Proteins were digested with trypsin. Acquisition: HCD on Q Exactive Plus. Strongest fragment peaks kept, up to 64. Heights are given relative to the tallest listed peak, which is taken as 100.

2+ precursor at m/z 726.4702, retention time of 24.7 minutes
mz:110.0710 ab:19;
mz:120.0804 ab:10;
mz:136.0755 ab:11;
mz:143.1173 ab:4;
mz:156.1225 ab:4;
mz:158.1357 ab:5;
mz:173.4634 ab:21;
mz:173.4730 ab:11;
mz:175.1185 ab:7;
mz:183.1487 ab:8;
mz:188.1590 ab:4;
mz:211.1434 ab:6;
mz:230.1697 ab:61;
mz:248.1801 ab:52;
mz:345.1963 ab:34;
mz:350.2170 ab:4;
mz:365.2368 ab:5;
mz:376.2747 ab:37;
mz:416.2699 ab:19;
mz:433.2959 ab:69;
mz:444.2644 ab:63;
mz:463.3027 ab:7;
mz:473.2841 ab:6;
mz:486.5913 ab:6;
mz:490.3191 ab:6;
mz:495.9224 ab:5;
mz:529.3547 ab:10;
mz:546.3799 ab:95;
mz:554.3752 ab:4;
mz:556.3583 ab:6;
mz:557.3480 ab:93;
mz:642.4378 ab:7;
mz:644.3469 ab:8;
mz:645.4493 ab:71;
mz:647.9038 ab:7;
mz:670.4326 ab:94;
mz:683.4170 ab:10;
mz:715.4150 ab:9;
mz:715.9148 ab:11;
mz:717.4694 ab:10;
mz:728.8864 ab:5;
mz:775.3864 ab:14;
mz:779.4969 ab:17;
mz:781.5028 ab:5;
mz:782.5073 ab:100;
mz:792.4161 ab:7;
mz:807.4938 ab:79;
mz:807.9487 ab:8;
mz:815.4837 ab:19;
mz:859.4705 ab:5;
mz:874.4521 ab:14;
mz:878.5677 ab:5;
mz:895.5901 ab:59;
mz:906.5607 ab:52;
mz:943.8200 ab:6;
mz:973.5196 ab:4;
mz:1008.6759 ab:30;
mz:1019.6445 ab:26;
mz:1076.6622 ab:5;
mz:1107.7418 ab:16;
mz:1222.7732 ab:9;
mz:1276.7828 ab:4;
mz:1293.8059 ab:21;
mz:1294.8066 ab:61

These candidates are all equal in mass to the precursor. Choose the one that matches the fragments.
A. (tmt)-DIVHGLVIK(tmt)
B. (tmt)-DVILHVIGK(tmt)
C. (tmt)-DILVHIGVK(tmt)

(tmt)-DVILHVIGK(tmt), labeled B. How many b and y ions match? 7 for A, 17 for B and 9 for C.

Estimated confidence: confident
Annotated peaks:
- 376.2747: y1+
- 433.2959: y2+
- 546.3799: y3+
- 645.4493: y4+
- 782.5073: y5+
- 895.5901: y6+
- 1008.6759: y7+
- 1107.7418: y8+
- 554.3752: y8++
- 345.1963: b1+
- 444.2644: b2+
- 557.3480: b3+
- 670.4326: b4+
- 807.4938: b5+
- 906.5607: b6+
- 1019.6445: b7+
- 1076.6622: b8+
- 878.5677: y6-NH3+
- 416.2699: a2+
- 529.3547: a3+
- 642.4378: a4+
- 779.4969: a5+
- 717.4694: parent-H2O++
- 350.2170: int(LHV)
- 463.3027: int(VILH)
- 110.0710: H immonium
- 230.1697: tag ion